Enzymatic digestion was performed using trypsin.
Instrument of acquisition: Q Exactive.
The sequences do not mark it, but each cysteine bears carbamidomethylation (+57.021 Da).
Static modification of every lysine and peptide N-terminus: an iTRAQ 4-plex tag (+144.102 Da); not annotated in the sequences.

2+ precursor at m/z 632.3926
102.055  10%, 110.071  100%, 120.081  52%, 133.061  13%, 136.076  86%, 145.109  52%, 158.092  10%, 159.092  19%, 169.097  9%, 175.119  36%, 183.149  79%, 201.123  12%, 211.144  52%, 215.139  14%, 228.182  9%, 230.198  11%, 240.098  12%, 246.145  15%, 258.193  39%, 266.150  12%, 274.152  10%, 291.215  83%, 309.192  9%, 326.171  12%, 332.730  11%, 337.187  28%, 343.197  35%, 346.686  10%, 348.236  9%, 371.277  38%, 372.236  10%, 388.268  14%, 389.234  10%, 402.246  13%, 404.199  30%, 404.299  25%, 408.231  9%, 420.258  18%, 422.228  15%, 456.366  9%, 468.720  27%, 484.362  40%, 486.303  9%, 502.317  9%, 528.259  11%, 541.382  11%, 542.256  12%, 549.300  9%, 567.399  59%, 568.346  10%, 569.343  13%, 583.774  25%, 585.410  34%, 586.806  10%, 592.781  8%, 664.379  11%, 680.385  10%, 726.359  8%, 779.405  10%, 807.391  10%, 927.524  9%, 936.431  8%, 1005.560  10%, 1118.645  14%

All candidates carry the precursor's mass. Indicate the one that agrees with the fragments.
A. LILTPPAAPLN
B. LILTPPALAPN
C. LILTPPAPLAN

The answer is A, LILTPPAAPLN. Ion matches (b and y): 7 for A, 5 for B and 5 for C.

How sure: high, 99%
Assignments: 133.06 y1 | 145.11 intact tag | 230.20 a1 | 246.15 y2 | 258.19 b1 | 266.15 internal PPA | 326.17 y3-NH3 | 337.19 internal PPAA | 343.20 y3 | 371.28 b2 | 456.37 a3 | 484.36 b3 | 567.40 b4-H2O | 585.41 b4